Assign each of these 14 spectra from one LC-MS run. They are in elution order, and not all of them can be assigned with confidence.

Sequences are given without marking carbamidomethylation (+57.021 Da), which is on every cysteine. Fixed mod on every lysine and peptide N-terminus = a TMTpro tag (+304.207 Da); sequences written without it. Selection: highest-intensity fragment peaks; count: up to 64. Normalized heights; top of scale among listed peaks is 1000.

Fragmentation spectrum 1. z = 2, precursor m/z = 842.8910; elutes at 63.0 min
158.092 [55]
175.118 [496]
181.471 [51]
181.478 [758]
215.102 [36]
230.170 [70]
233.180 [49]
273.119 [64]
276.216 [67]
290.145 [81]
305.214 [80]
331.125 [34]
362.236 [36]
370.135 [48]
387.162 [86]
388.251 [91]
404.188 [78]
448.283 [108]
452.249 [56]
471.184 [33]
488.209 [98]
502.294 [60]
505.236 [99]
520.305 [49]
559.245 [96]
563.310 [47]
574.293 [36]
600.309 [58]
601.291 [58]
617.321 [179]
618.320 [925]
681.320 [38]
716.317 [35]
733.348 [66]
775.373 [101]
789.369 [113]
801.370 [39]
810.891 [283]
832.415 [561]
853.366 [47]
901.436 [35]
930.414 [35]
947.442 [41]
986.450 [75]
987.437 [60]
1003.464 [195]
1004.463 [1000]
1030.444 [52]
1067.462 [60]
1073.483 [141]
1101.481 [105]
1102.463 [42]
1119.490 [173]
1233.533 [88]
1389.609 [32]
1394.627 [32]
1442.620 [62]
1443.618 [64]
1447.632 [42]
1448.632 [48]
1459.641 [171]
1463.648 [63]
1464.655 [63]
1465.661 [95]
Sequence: M[+15.9949]NN[+0.9840]GDVDLTNDR
Posterior probability: 99%
Runners-up: none close
Identified fragments:
175.118  y1 +R
290.145  y2 +D
404.188  y3 +N
505.236  y4 +T
618.320  y5 +L
733.348  y6 +D
832.415  y7 +V
947.442  y8 +D
1004.463  y9 +G
1119.490  y10 +N[+0.9840]
1233.533  y11 +N
452.249  b1 +M[+15.9949]
681.320  b3 +NN[+0.9840]
853.366  b5 +GD
1067.462  b7 +VD
158.092  y1-NH3
273.119  y2-NH3
387.162  y3-NH3
488.209  y4-NH3
600.309  y5-H2O
601.291  y5-NH3
716.317  y6-NH3
930.414  y8-NH3
986.450  y9-H2O
987.437  y9-NH3
1101.481  y10-H2O
1102.463  y10-NH3
502.294  b2-CH4SO
617.321  b3-CH4SO
789.369  b5-CH4SO
1003.464  b7-CH4SO
810.891  precursor-CH4SO++
215.102  internal-DV
331.125  internal-TND
305.214  intact tag

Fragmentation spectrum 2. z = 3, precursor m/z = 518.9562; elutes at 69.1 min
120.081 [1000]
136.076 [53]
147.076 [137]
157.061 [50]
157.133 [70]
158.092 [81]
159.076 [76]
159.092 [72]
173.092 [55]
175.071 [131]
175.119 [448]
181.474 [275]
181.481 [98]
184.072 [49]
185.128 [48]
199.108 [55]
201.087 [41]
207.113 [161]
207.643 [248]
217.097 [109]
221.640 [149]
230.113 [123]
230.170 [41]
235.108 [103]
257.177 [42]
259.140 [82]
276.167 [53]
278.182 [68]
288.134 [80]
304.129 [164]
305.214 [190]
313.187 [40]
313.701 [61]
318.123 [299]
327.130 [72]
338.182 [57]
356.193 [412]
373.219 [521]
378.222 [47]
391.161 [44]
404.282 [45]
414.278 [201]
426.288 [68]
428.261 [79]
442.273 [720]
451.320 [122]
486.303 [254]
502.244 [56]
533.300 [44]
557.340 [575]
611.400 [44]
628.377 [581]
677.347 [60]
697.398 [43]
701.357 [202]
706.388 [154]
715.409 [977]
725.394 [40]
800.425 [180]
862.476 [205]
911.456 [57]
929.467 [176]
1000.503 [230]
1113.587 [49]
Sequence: HIAEVS[-18.0106]QEVTR
Posterior probability: 65%
Runners-up: HIAEVSQE[-18.0106]VTR, probability 20%; other, probability 15%
Identified fragments (first sequence):
175.119  y1 +R
276.167  y2 +T
701.357  y6
800.425  y7 +V
929.467  y8 +E
1000.503  y9 +A
1113.587  y10 +I
442.273  b1 +H
221.640  b1++
278.182  b2++ +I
313.701  b3++ +A
378.222  b4++ +E
158.092  y1-NH3
259.140  y2-NH3
911.456  y8-H2O
414.278  a1
327.130  internal-S[-18.0106]QE
305.214  intact tag

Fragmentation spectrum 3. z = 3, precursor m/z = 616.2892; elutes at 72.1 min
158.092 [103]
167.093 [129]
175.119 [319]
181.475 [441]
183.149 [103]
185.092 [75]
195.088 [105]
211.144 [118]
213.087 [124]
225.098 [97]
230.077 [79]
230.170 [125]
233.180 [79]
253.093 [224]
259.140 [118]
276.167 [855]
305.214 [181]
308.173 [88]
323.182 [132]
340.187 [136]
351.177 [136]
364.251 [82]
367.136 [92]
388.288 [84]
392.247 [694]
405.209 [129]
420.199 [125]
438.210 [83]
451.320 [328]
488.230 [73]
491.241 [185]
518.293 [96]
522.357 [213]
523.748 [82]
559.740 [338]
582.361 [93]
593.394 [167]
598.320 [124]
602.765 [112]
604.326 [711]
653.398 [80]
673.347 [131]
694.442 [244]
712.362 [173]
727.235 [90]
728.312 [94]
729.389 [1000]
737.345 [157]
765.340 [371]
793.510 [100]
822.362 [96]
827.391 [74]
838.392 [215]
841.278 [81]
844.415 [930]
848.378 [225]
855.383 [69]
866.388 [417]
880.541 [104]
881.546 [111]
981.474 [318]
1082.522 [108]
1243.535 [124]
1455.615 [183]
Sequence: unknown

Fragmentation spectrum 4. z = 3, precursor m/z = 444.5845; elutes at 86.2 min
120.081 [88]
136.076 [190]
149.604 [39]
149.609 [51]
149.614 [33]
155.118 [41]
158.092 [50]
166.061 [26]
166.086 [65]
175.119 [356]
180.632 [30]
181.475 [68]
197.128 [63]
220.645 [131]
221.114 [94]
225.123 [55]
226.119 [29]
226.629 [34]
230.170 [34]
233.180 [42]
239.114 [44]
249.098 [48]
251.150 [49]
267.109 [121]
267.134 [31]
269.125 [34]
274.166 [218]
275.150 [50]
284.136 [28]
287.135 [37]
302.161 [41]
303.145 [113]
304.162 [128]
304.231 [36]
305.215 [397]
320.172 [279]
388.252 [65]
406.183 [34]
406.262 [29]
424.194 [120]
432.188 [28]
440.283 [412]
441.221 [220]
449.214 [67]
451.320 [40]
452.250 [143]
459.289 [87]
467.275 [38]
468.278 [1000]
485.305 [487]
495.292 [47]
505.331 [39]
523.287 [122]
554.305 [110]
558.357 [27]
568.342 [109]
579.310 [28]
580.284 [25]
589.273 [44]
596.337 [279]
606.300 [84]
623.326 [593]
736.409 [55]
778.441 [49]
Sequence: YQLS[-18.0106]IHER
Posterior probability: 90%
Runners-up: none close
Identified fragments:
175.119  y1 +R
304.162  y2 +E
441.221  y3 +H
221.114  y3++
554.305  y4 +I
623.326  y5 +S[-18.0106]
736.409  y6 +L
468.278  b1 +Y
596.337  b2 +Q
778.441  b4 +LS[-18.0106]
158.092  y1-NH3
287.135  y2-NH3
424.194  y3-NH3
606.300  y5-NH3
440.283  a1
568.342  a2
239.114  internal-HE-CO
249.098  internal-HE-H2O
251.150  internal-IH
267.109  internal-HE
302.161  internal-S[-18.0106]IH-H2O
320.172  internal-S[-18.0106]IH
449.214  internal-S[-18.0106]IHE
136.076  Y immonium
305.215  intact tag

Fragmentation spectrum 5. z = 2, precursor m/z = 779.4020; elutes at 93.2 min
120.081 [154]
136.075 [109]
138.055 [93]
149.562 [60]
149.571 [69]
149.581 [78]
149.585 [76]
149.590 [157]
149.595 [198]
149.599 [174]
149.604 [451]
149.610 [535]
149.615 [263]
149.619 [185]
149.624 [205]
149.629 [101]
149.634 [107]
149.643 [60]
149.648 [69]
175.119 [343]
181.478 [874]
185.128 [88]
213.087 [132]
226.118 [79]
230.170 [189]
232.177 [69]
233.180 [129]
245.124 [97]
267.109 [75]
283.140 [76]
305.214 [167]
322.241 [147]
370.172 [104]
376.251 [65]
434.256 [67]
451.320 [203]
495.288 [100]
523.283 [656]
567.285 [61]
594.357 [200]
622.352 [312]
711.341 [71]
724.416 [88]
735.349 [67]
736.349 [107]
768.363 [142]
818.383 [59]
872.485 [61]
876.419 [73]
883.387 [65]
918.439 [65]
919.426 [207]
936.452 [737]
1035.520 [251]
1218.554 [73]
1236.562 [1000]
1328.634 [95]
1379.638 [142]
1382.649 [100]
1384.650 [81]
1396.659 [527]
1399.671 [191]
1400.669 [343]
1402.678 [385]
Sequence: W[+31.9898]VPAGGSTGFSR
Posterior probability: 90%
Runners-up: none close
Identified fragments:
175.119  y1 +R
567.285  y5
711.341  y7 +GS
768.363  y8 +G
936.452  y10 +PA
1035.520  y11 +V
523.283  b1 +W[+31.9898]
622.352  b2 +V
245.124  y2-NH3
918.439  y10-H2O
919.426  y10-NH3
495.288  a1
594.357  a2
226.118  internal-PAG
283.140  internal-PAGG
370.172  internal-PAGGS
120.081  F immonium
305.214  intact tag

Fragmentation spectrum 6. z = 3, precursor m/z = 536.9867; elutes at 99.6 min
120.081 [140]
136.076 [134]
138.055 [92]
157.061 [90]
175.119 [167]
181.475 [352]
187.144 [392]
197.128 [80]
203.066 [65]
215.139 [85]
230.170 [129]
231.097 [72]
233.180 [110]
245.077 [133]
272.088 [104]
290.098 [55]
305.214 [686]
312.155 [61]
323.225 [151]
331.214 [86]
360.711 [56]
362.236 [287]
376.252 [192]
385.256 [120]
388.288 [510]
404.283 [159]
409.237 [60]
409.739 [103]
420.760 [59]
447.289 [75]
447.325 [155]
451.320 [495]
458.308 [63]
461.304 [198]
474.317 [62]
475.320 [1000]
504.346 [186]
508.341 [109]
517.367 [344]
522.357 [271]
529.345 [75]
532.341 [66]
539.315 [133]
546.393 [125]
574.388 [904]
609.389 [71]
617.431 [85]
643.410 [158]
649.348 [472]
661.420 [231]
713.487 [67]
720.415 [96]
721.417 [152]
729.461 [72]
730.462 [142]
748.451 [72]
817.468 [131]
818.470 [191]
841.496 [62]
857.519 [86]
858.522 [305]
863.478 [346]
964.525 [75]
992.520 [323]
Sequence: unassigned

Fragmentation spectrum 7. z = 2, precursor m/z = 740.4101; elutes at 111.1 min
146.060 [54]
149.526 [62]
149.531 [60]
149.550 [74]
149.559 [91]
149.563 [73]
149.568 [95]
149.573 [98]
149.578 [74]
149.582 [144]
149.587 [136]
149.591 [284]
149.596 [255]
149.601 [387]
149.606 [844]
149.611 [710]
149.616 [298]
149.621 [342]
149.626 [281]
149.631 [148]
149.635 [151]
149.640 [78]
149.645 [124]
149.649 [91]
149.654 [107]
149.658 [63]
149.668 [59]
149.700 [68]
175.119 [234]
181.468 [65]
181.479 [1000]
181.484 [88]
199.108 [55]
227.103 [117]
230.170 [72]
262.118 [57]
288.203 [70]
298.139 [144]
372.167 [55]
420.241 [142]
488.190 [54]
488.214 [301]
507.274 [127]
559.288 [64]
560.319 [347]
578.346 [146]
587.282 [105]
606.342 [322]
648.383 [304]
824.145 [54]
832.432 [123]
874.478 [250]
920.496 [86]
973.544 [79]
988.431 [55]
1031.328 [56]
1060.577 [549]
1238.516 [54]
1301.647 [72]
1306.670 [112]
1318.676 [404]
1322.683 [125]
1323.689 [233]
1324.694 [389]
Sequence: DSVPEAW[+3.9949]VIR
Posterior probability: 85%
Runners-up: other, probability 15%
Identified fragments:
175.119  y1 +R
288.203  y2 +I
648.383  y5 +AW[+3.9949]V
874.478  y7 +PE
973.544  y8 +V
1060.577  y9 +S
420.241  b1 +D
507.274  b2 +S
606.342  b3 +V
832.432  b5 +PE
560.319  y4-NH3
578.346  a3
298.139  internal-PEA
488.214  internal-PEAW[+3.9949]
587.282  internal-PEAW[+3.9949]V

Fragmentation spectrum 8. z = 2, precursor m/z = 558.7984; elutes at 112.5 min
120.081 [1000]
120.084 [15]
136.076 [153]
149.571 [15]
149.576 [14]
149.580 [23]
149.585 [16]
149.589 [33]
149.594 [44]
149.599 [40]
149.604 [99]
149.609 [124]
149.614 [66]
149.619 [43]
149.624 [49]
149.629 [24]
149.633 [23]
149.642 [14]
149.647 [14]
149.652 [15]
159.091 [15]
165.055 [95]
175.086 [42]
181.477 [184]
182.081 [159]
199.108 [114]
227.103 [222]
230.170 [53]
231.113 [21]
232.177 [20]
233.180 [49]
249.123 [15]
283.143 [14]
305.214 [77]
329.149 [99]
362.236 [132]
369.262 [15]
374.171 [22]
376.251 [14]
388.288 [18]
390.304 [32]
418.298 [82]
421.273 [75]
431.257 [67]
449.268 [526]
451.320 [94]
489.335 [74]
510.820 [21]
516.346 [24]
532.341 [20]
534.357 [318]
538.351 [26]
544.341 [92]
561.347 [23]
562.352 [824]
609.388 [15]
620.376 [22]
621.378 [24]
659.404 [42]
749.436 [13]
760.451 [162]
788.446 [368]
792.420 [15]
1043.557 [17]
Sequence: GSLPEFY
Posterior probability: 98%
Runners-up: none close
Identified fragments:
182.081  y1 +Y
329.149  y2 +F
362.236  b1 +G
449.268  b2 +S
562.352  b3 +L
659.404  b4 +P
788.446  b5 +E
431.257  b2-H2O
544.341  b3-H2O
421.273  a2
534.357  a3
760.451  a5
199.108  internal-PE-CO
227.103  internal-PE
374.171  internal-PEF
120.081  F immonium
136.076  Y immonium
305.214  intact tag

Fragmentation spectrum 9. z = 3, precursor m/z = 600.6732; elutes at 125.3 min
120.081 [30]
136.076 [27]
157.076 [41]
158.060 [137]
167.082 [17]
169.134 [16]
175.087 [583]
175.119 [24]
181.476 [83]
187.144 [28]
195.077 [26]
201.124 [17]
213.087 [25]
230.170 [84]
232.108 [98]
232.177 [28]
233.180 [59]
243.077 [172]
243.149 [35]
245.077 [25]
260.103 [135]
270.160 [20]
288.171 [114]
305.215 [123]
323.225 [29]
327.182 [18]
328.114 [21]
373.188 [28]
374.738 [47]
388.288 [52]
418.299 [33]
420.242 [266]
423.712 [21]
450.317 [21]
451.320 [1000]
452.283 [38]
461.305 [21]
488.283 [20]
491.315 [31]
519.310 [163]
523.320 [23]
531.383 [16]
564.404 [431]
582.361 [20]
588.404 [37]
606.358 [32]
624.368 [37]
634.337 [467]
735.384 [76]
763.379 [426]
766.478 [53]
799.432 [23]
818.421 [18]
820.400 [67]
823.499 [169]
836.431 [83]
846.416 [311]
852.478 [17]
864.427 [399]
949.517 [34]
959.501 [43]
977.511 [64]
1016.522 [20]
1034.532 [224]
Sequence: DVDETIGW[+15.9949]IK
Posterior probability: 90%
Runners-up: none close
Identified fragments:
451.320  y1 +K
564.404  y2 +I
766.478  y3 +W[+15.9949]
823.499  y4 +G
420.242  b1 +D
519.310  b2 +V
634.337  b3 +D
763.379  b4 +E
864.427  b5 +T
977.511  b6 +I
1034.532  b7 +G
846.416  b5-H2O
959.501  b6-H2O
1016.522  b7-H2O
491.315  a2
735.384  a4
836.431  a5
949.517  a6
232.108  internal-GW[+15.9949]-CO
245.077  internal-DE
260.103  internal-GW[+15.9949]
373.188  internal-IGW[+15.9949]
305.215  intact tag

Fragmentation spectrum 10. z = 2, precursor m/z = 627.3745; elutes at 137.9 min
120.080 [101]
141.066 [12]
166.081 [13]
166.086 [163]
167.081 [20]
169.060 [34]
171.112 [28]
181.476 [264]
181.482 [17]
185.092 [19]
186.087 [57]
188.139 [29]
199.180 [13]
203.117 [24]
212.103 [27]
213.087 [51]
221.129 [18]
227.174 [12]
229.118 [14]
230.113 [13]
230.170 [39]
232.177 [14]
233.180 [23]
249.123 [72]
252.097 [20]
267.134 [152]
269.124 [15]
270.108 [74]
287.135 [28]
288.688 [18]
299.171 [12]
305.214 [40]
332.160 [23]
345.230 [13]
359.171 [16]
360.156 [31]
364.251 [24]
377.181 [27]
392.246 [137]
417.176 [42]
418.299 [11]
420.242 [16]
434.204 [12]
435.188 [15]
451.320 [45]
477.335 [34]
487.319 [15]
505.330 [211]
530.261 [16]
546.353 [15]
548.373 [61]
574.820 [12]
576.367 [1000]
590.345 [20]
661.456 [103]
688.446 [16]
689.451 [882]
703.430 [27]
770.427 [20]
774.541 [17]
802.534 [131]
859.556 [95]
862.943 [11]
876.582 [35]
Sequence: SLALLGQTF
Posterior probability: 99%
Runners-up: none close
Identified fragments:
166.086  y1 +F
267.134  y2 +T
392.246  b1 +S
505.330  b2 +L
576.367  b3 +A
689.451  b4 +L
802.534  b5 +L
859.556  b6 +G
249.123  y2-H2O
377.181  y3-H2O
434.204  y4-H2O
435.188  y4-NH3
487.319  b2-H2O
364.251  a1
477.335  a2
548.373  a3
661.456  a4
774.541  a5
171.112  internal-LG
186.087  internal-GQ
199.180  internal-LL-CO
212.103  internal-QT-H2O
227.174  internal-LL
230.113  internal-QT
269.124  internal-GQT-H2O
287.135  internal-GQT
299.171  internal-LGQ
120.080  F immonium
305.214  intact tag

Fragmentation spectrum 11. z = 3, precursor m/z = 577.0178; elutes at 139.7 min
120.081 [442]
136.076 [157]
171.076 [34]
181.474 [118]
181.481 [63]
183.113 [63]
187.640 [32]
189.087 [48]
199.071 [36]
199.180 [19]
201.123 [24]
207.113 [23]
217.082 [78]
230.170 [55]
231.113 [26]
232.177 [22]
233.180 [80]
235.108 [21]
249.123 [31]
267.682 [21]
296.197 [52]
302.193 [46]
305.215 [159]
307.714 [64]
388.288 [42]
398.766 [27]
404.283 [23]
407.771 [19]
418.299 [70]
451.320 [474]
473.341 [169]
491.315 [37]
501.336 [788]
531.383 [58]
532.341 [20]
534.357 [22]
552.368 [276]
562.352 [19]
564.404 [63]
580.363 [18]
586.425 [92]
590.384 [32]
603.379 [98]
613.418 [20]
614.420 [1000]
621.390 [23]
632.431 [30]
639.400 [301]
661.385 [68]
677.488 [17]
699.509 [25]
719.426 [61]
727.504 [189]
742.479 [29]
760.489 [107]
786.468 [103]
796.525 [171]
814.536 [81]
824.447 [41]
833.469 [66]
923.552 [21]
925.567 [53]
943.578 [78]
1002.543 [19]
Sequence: PVLLSEFSTK
Posterior probability: 99%
Runners-up: none close
Identified fragments:
451.320  y1 +K
552.368  y2 +T
639.400  y3 +S
786.468  y4 +F
1002.543  y6 +SE
501.336  b2 +PV
614.420  b3 +L
727.504  b4 +L
814.536  b5 +S
943.578  b6 +E
534.357  y2-H2O
267.682  y2-H2O++
621.390  y3-H2O
796.525  b5-H2O
925.567  b6-H2O
473.341  a2
586.425  a3
699.509  a4
171.076  internal-ST-H2O
183.113  internal-LS-H2O
189.087  internal-ST
199.071  internal-SE-H2O
201.123  internal-LS
207.113  internal-FS-CO
217.082  internal-SE
235.108  internal-FS
120.081  F immonium
305.215  intact tag

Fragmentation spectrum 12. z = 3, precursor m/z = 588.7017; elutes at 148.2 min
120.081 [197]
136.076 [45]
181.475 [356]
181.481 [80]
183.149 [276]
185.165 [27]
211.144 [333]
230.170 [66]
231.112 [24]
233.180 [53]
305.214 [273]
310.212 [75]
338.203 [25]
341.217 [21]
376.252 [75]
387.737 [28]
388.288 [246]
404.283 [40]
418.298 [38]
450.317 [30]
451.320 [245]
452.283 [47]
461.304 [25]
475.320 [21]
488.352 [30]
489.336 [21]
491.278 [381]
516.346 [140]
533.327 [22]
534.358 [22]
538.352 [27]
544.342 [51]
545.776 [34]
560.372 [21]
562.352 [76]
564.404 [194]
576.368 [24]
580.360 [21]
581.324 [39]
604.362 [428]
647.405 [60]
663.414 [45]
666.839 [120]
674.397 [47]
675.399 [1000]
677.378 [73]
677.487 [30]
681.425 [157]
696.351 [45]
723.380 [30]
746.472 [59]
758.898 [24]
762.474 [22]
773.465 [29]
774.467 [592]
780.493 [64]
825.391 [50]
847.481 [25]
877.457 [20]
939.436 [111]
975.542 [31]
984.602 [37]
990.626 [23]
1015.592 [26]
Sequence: ADIAVPLVFT[-18.0106]K
Posterior probability: 90%
Runners-up: none close
Identified fragments:
451.320  y1 +K
534.358  y2 +T[-18.0106]
681.425  y3 +F
341.217  y3++
780.493  y4 +V
990.626  y6 +PL
376.252  b1 +A
491.278  b2 +D
604.362  b3 +I
675.399  b4 +A
774.467  b5 +V
984.602  b7 +PL
516.346  y2-H2O
663.414  y3-H2O
576.368  a3
647.405  a4
746.472  a5
183.149  internal-PL-CO
211.144  internal-PL
231.112  internal-FT[-18.0106]
310.212  internal-VPL
120.081  F immonium
305.214  intact tag

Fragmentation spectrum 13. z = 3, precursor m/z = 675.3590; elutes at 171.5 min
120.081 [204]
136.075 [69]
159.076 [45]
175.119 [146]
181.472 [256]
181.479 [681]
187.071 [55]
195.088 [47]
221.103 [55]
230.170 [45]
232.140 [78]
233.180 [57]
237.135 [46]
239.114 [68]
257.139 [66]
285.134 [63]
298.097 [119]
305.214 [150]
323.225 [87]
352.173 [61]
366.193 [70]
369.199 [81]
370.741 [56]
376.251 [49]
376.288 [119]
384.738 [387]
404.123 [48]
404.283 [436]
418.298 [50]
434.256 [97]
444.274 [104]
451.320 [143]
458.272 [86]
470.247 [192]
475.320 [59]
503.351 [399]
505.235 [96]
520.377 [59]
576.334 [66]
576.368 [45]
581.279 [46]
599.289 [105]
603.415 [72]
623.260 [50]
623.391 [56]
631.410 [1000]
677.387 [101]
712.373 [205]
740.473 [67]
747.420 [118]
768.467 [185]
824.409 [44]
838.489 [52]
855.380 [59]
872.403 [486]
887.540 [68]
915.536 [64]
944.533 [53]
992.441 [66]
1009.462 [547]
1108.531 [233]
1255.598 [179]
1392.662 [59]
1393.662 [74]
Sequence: VVQHFVHCIETHGR via the M+1 peak
Posterior probability: 99%
Runners-up: none close
Identified fragments:
175.119  y1 +R
232.140  y2 +G
369.199  y3 +H
470.247  y4 +T
599.289  y5 +E
712.373  y6 +I
872.403  y7 +C
1009.462  y8 +H
505.235  y8++
1108.531  y9 +V
1255.598  y10 +F
1392.662  y11 +H
404.283  b1 +V
503.351  b2 +V
631.410  b3 +Q
768.467  b4 +H
384.738  b4++
915.536  b5 +F
458.272  b5++
576.334  b7++ +VH
352.173  y3-NH3
581.279  y5-H2O
855.380  y7-NH3
992.441  y8-NH3
376.288  a1
603.415  a3
740.473  a4
887.540  a5
195.088  internal-HG
221.103  internal-TH-H2O
237.135  internal-VH
239.114  internal-TH
257.139  internal-HF-CO
285.134  internal-HF
298.097  internal-HC
120.081  F immonium
305.214  intact tag
1393.662  y11 isotope

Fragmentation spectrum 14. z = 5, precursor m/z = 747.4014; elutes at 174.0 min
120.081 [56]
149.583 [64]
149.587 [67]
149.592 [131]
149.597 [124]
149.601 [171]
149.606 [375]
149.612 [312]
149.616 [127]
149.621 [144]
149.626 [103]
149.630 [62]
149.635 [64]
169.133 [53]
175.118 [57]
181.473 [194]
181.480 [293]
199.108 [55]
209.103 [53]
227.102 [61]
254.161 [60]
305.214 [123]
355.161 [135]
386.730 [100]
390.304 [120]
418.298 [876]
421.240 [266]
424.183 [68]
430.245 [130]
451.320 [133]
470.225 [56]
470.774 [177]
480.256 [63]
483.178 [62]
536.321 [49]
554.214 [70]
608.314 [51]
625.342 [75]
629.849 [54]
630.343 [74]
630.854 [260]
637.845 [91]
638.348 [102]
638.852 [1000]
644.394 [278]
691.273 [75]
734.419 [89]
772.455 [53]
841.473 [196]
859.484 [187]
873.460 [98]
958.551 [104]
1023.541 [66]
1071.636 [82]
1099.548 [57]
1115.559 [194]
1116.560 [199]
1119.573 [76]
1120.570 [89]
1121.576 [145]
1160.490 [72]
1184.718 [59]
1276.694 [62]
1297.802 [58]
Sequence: IPEQSVLLLHACAHNPTGVDPRPEQW[+31.9898]K
Posterior probability: 85%
Runners-up: other, probability 15%
Identified fragments:
451.320  y1 +K
1023.541  y5
1276.694  y7 +PR
638.852  y7++
873.460  y12++
418.298  b1 +I
644.394  b3 +PE
772.455  b4 +Q
859.484  b5 +S
958.551  b6 +V
1071.636  b7 +L
1184.718  b8 +L
1297.802  b9 +L
625.342  b14+++
629.849  y7-H2O++
630.343  y7-NH3++
841.473  b5-H2O
390.304  a1
355.161  internal-PEQ
470.225  internal-PTGVD
480.256  internal-PRPE
483.178  internal-CAHN
608.314  internal-PRPEQ
305.214  intact tag

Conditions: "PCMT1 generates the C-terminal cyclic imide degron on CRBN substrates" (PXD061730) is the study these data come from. Species in the dataset: Homo sapiens and Mus musculus. Sample conditions: run type: fraction series; material: hippocampus; tmt channels: wild type and Crbn knockout mice (4 each); fraction: 4. Cleaved with trypsin. The measurements used Orbitrap Eclipse as the mass spectrometer and HCD for fragmentation.